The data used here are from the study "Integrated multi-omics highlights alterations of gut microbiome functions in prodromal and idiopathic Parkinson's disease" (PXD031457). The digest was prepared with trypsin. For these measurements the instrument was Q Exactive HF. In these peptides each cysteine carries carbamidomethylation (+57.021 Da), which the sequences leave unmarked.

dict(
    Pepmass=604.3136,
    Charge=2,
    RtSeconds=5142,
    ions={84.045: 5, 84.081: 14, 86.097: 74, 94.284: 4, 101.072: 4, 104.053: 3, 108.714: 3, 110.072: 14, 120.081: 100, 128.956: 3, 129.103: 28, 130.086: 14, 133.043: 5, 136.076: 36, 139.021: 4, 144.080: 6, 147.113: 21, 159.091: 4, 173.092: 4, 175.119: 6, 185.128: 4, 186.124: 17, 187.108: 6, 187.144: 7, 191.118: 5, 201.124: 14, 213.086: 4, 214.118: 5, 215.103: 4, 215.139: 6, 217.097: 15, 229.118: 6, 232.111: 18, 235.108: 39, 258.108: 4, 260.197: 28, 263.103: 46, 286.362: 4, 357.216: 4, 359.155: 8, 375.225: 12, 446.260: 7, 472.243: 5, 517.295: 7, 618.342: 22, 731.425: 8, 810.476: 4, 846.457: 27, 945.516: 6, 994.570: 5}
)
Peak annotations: 84.081 = imm K-NH3, 86.097 = imm L/I, 120.081 = imm F, 129.103 = y1-H2O, 130.086 = y1-NH3, 147.113 = y1, 173.092 = internal TA, 187.108 = internal DV-CO, 187.144 = internal LT-CO, 201.124 = internal DL-CO, 215.103 = internal DV, 215.139 = internal LT, 229.118 = internal DL, 235.108 = a2, 258.108 = internal AAD, 260.197 = y2, 263.103 = b2, 357.216 = y3-H2O, 359.155 = internal TAAD, 375.225 = y3, 446.260 = y4, 517.295 = y5, 618.342 = y6, 731.425 = y7, 846.457 = y8, 945.516 = y9
Candidate sequences: {"FDVDLTAADLK": "confident"}
Modified residues: none
Elemental formula: C54H86N12O19
Error: -0.5 ppm
Share of listed intensity explained: 74%
Bond coverage: 9 of 10
Stretches of unproven order: F1-D2